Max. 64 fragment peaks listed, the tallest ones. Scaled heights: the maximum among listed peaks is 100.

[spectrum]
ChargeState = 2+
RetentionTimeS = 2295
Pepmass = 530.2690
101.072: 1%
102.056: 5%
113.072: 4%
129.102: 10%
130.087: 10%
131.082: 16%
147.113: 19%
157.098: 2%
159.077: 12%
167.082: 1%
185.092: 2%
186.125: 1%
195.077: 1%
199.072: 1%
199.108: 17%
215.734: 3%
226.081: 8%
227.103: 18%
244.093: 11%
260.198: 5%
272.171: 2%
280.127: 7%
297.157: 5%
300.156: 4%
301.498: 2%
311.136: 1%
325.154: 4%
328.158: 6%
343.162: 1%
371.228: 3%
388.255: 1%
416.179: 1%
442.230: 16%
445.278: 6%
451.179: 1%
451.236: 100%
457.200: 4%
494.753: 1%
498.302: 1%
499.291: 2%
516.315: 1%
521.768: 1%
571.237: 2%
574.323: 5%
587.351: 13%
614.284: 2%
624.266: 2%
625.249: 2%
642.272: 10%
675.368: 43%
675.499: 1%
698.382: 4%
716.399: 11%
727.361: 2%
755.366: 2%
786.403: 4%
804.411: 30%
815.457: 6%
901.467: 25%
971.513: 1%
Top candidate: ASPETENALK
Conf.: 0.99
Also possible: none
Modifications: none | Elemental formula: C44H74N12O18 | Share of listed intensity explained: 78% | Source protein: Small ribosomal subunit protein mS31 (MRPS31, A0A8V0XHK5) | Protein positions: 235-244 | Organism: Gallus gallus | Residues the ladder does not order: N7-A8
Marked peaks: 451.24 [y8++], 675.37 [y6+], 804.41 [y7+], 901.47 [y8+], 147.11 [y1+], 227.10 [int PE], 199.11 [int PE-CO], 131.08 [a2+], 442.23 [y8-H2O++], 159.08 [b2+], 244.09 [int EN], 130.09 [y1-NH3+], 642.27 [int PETENA], 129.10 [y1-H2O+], 226.08 [int EN-H2O], 445.28 [y4+], 260.20 [y2+], 102.06 [immonium E], 574.32 [y5+], 786.40 [y7-H2O+], 571.24 [int PETEN], 157.10 [int SP-CO], 185.09 [int SP], 494.75 [y9++], 167.08 [int SP-H2O], 416.18 [int TENA]

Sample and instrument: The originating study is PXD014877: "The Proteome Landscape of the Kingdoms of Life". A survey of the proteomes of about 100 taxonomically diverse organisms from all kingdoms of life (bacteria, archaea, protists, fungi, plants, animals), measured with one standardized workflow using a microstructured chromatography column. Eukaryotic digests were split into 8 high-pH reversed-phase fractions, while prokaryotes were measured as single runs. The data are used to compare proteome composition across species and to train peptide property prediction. Cleavage enzyme: trypsin. For these measurements the instrument was Q Exactive and fragmentation was done by HCD.